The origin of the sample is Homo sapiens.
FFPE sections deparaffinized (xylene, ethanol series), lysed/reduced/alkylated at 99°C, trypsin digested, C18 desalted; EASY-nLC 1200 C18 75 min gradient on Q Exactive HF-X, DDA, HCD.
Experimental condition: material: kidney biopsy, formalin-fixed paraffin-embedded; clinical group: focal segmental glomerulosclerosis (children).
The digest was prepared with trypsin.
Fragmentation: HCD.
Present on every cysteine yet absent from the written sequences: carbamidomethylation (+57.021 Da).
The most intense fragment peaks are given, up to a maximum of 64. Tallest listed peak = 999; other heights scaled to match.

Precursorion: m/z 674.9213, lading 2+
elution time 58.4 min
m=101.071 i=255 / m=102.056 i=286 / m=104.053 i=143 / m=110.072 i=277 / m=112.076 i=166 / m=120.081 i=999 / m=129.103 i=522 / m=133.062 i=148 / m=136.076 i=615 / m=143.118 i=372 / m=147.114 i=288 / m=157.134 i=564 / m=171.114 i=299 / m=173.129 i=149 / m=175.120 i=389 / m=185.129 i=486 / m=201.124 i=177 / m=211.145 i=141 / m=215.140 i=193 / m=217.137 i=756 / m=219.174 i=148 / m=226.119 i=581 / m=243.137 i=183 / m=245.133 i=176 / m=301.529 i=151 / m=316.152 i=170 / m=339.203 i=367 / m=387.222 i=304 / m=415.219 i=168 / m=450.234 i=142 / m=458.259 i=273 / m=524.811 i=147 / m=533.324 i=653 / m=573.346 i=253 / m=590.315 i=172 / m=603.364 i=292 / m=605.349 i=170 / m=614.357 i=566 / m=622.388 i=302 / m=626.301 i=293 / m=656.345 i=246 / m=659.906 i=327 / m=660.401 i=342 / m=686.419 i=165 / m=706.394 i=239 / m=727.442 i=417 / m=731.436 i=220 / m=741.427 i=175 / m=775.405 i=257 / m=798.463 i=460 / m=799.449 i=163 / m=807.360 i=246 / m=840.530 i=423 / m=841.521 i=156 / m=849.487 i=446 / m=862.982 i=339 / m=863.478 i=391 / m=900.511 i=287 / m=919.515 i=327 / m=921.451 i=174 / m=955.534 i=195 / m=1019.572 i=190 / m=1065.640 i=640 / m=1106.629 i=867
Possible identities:
* GLLPQLLGVAPE(+14.02)K: high
Chemical formula: C63H109N15O17; Error: +11.5 ppm; Order not fixed by the main ion series: G1-L2, P4-Q5, G8-E12
Fragment ions:
  101.071 Q immonium
  129.103 y(1)-H2O
  143.118 a(2)
  147.114 y(1)
  171.114 b(2)
  339.203 int LPQ
  524.811 y(10)-NH3^2
  533.324 y(10)^2
  614.357 y(6)
  727.442 y(7)
  840.530 y(8)
  1065.640 y(10)